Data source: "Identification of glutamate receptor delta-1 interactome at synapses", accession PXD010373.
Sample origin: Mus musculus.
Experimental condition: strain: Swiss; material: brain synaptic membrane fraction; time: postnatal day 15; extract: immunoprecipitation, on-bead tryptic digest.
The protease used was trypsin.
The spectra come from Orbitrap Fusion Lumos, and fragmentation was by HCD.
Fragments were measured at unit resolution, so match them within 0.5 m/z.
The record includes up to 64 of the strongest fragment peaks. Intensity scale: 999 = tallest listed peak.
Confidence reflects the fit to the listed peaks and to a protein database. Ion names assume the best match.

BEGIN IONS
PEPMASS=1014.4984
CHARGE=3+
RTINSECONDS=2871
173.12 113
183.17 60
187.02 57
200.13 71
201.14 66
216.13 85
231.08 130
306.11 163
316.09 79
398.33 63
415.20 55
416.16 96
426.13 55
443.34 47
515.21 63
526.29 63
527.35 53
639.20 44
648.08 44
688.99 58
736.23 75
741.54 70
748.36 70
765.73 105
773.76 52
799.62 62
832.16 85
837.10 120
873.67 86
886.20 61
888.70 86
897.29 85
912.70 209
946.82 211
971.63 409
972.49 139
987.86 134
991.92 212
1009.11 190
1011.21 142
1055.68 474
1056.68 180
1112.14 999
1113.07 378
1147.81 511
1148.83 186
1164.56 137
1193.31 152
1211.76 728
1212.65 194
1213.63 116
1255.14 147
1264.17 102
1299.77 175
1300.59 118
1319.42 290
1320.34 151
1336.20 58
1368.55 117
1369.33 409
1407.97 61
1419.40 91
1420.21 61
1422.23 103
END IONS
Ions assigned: y3+ +TEG 306.11, y7+ 748.36, y23++ 1193.31, y25++ +AA 1264.17, y26++ +A 1299.77, b3+ +SLD 316.09, b20++ 971.63, b22++ +PA 1055.68, b23++ +I 1112.14, b24++ +A 1147.81, b24+++ 765.73, b25++ +Q 1211.76, b27++ +SQ 1319.42, b28++ +V 1368.55, b29++ +T 1419.40, b29+++ 946.82, b2-H2O+ 183.17, b5-H2O+ 426.13, b8-H2O+ 639.20, b21-H2O++ 1011.21, a2+ 173.12, a5+ 416.16, b26+++ or y25-H2O+++ 837.10, b26++ or y25-H2O++ 1255.14
Peptide: SLDGAAAAESTDRSPRPTSAPAIAQSQVTEG
Match probability: 0.99
Mods: none; Calculated mass: 3040.4697 Da; Precursor error: +1.2 ppm; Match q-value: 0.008; Source protein: Protein 4.1 (Epb41, P48193); Protein positions: 543-573; Neutral mass: 3040.473 Da; Order taken from the database: S1-D3, G4-A5, E9-A20, P21-A22, S26-Q27, E30-G31